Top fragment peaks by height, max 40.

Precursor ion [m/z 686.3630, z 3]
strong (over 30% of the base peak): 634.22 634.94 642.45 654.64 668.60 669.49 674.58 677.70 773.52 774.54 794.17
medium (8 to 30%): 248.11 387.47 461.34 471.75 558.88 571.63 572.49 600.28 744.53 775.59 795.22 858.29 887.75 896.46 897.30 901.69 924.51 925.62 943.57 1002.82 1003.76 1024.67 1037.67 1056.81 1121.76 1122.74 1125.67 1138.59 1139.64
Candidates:
- (ac)-DGQKVESGVLTKPVEAETK (30%)
- something else (70%)
Precursor neutral mass: 2056.067 Da
Marked peaks: 248.11 is y2 | 387.47 is y7^2 | 471.75 is b9^2 | 572.49 is y16^3 | 634.22 is y18^3 or b12-18^2 | 744.53 is y14^2 | 773.52 is y7 | 774.54 is y7 isotope | 794.17 is y15^2 | 858.29 is y16^2 | 901.69 is y8 | 924.51 is b9-18 | 1002.82 is y9 | 1003.76 is y9 isotope | 1037.67 is b10-18 | 1138.59 is b11-18 | 1139.64 is b11-18 isotope

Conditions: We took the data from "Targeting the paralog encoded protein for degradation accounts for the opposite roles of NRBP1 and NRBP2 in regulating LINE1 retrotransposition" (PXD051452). Organism of origin: Homo sapiens. Conditions of this sample: strain: MCF-7; material: cells; extract: immunoprecipitate, in-gel trypsin digest. Digestion of the proteins employed trypsin. Fragments were measured at unit resolution, so match them within 0.5 m/z.